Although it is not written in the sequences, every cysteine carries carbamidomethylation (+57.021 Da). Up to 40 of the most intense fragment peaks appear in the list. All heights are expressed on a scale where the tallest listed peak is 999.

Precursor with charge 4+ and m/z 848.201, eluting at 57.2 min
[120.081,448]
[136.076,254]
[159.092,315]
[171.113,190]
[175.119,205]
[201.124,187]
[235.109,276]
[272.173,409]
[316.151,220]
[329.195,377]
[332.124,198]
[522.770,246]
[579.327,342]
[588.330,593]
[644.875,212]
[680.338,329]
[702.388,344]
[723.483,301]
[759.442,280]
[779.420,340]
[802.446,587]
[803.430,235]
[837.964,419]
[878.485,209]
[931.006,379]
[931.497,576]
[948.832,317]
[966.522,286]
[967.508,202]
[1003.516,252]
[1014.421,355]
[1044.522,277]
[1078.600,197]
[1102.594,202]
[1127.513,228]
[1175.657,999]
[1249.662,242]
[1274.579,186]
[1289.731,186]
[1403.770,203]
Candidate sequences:
1. VQHFYQQLLSDVAWASLDLPSLVAEHLPGR, probability 0.99
PTMs: none; Matched intensity: 62%; Backbone bonds with an ion: 14 of 29; Protein: Germinal-center associated nuclear protein (MCM3AP, O60318); Residues: 1325-1354; Taxon: Homo sapiens; Measured neutral mass: 3388.775 Da
Matched peaks: 120.081 [immonium F]; 136.076 [immonium Y]; 159.092 [immonium W]; 171.113 [internal VA]; 175.119 [y(1)]; 201.124 [internal LS]; 316.151 [internal LSD]; 329.195 [y(3)]; 522.770 [b(8)++]; 588.330 [y(11)++]; 644.875 [y(12)++]; 680.338 [b(11)++]; 702.388 [y(13)++]; 779.420 [y(7)]; 802.446 [y(15)++]; 837.964 [y(16)++]; 878.485 [y(8)]; 931.006 [y(17)++]; 966.522 [y(18)++]; 1044.522 [b(8)]; 1078.600 [y(10)]; 1175.657 [y(11)]; 1403.770 [y(13)]

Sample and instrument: Sample: Homo sapiens. Protein cleavage by trypsin. The method of fragmentation was HCD.